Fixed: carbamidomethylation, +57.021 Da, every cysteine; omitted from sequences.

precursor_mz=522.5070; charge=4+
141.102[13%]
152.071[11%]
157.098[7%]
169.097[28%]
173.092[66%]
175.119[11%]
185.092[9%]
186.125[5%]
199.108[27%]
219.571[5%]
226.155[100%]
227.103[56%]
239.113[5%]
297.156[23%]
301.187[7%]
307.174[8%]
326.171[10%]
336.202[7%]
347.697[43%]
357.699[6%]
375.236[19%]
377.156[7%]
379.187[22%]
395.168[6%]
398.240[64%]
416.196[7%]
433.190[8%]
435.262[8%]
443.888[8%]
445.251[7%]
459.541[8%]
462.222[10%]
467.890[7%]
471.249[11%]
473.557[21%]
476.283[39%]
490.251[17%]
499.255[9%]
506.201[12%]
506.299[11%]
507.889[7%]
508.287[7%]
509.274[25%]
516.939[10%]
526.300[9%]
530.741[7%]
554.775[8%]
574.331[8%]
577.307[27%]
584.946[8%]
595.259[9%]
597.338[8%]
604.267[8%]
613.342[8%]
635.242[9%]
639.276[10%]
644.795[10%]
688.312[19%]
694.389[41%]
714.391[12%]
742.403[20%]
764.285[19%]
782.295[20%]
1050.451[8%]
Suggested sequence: EQHEEEKAPEVSPAQPKPG
Probability: 0.99
Share of listed intensity explained: 40% | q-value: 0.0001 | Source protein: Protein PRRC2C (Prrc2c, Q3TLH4) | Protein positions: 91-109 | Protein's organism: Mus musculus | Observed mass: 2085.999 Da
Fragment annotation:
141.102[13%] (?)
152.071[11%] (?)
157.098[7%] (?)
169.097[28%] (?)
173.092[66%] (y2)
175.119[11%] (?)
185.092[9%] (?)
186.125[5%] (?)
199.108[27%] (?)
219.571[5%] (?)
226.155[100%] (?)
227.103[56%] (?)
239.113[5%] (?)
297.156[23%] (internal PAQ)
301.187[7%] (y3)
307.174[8%] (?)
326.171[10%] (internal PEV)
336.202[7%] (?)
347.697[43%] (y7++)
357.699[6%] (?)
375.236[19%] (?)
377.156[7%] (b3-H2O)
379.187[22%] (?)
395.168[6%] (b3)
398.240[64%] (y4)
416.196[7%] (?)
433.190[8%] (?)
435.262[8%] (?)
443.888[8%] (?)
445.251[7%] (?)
459.541[8%] (?)
462.222[10%] (?)
467.890[7%] (?)
471.249[11%] (?)
473.557[21%] (?)
476.283[39%] (?)
490.251[17%] (?)
499.255[9%] (?)
506.201[12%] (b4-H2O)
506.299[11%] (?)
507.889[7%] (?)
508.287[7%] (?)
509.274[25%] (y5-NH3)
516.939[10%] (?)
526.300[9%] (y5)
530.741[7%] (b9-H2O++)
554.775[8%] (?)
574.331[8%] (?)
577.307[27%] (?)
584.946[8%] (?)
595.259[9%] (b10-H2O++)
597.338[8%] (y6)
604.267[8%] (b10++)
613.342[8%] (?)
635.242[9%] (b5-H2O)
639.276[10%] (?)
644.795[10%] (b11-H2O++)
688.312[19%] (b12-H2O++)
694.389[41%] (y7)
714.391[12%] (?)
742.403[20%] (?)
764.285[19%] (b6-H2O)
782.295[20%] (b6)
1050.451[8%] (?)

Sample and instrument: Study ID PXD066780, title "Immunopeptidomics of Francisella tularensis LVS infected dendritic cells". Take into account that no protease digestion was applied to these peptides. Mass spectrometer used: Q Exactive.